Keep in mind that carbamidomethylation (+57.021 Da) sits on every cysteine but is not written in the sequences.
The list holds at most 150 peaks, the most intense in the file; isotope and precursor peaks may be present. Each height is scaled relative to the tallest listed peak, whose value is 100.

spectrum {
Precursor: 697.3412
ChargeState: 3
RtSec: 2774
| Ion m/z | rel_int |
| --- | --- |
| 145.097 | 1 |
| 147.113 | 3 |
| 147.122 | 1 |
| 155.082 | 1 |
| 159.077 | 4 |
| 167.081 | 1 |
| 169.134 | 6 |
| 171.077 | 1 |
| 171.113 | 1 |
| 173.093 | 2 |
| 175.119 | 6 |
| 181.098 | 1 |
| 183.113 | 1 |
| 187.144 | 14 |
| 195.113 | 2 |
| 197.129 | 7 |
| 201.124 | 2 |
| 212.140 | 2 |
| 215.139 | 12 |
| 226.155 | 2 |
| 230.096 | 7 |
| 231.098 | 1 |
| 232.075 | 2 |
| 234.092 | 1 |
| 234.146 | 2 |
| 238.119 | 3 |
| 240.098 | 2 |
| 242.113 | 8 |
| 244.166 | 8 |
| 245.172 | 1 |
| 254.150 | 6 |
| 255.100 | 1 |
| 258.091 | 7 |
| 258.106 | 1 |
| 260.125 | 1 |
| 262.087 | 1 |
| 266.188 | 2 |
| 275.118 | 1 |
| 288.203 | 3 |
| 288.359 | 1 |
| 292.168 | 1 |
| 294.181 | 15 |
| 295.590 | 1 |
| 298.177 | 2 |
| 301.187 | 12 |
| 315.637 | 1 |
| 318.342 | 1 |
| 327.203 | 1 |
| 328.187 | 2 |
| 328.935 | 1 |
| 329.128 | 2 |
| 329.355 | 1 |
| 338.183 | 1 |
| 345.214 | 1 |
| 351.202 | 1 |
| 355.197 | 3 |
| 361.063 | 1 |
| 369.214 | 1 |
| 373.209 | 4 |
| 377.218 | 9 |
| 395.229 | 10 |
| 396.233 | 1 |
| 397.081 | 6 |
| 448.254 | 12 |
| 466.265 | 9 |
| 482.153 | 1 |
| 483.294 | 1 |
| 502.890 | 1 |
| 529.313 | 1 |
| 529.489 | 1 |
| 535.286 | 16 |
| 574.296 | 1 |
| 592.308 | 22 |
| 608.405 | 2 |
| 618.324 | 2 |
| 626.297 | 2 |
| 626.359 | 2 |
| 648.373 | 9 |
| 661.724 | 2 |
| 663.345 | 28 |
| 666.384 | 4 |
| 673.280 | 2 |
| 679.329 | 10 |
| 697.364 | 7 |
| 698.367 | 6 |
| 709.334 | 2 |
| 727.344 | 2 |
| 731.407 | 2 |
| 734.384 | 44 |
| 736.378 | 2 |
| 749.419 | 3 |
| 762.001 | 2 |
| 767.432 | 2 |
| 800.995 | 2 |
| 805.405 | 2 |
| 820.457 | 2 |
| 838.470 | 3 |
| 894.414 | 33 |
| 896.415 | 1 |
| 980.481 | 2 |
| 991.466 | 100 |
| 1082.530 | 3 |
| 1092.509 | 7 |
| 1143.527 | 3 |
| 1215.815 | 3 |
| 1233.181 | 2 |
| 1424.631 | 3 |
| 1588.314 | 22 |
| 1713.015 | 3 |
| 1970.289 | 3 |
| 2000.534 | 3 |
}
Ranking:
#1 LTGTPPVTACTPCAAGSFGPK (confidence 99%)
Modified residues: only the fixed ones
Molecular formula: C90H144N24O29S2
Calculated mass: 2088.9972 Da
Mass error: +2.2 ppm
Explained intensity: 74%
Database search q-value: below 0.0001
From protein: MRH domain-containing protein (A0A3Q0KQP6)
Species: Schistosoma mansoni
Order not fixed by the main ion series: L1-T2, G3-T4, P5-V7
Assigned peaks:
m/z 145.097: internal TA-CO
m/z 147.113: y_1
m/z 155.082: internal GP
m/z 159.077: internal TG
m/z 173.093: internal TA
m/z 183.113: internal VT-H2O
m/z 187.144: a_2
m/z 195.113: internal PP
m/z 197.129: b_2-H2O
m/z 201.124: internal VT
m/z 215.139: b_2
m/z 226.155: y_2-H2O
m/z 230.096: internal PC-CO
m/z 231.098: internal PC-CO iso1
m/z 232.075: internal AC
m/z 234.092: internal CT-CO
m/z 242.113: internal TGT-H2O
m/z 244.166: y_2
m/z 245.172: y_2 iso1
m/z 254.150: b_3-H2O
m/z 258.091: internal PC
m/z 260.125: internal TGT
m/z 262.087: internal CT
m/z 294.181: internal PPV
m/z 298.177: internal PVT
m/z 301.187: y_3
m/z 329.128: internal PCA
m/z 345.214: a_4
m/z 355.197: b_4-H2O
m/z 369.214: internal PVTA
m/z 373.209: b_4
m/z 395.229: internal TPPV
m/z 396.233: internal TPPV iso1
m/z 448.254: y_4
m/z 466.265: internal PPVTA
m/z 535.286: y_5
m/z 574.296: y_6-H2O
m/z 592.308: y_6
m/z 626.297: internal PPVTAC
m/z 648.373: b_7-H2O
m/z 663.345: y_7
m/z 666.384: b_7
m/z 734.384: y_8
m/z 749.419: b_8-H2O
m/z 767.432: b_8
m/z 820.457: b_9-H2O
m/z 838.470: b_9
m/z 894.414: y_9
m/z 980.481: b_10-H2O
m/z 991.466: y_10
m/z 1092.509: y_11
m/z 1424.631: y_14

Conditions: This sample is of Schistosoma mansoni origin. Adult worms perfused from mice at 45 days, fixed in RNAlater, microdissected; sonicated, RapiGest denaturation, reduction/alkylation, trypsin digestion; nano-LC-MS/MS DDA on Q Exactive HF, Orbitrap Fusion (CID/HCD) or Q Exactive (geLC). The sample: material: esophageal fragment; time: adult, 45 days after mouse infection. The peptides come from proteins digested with trypsin.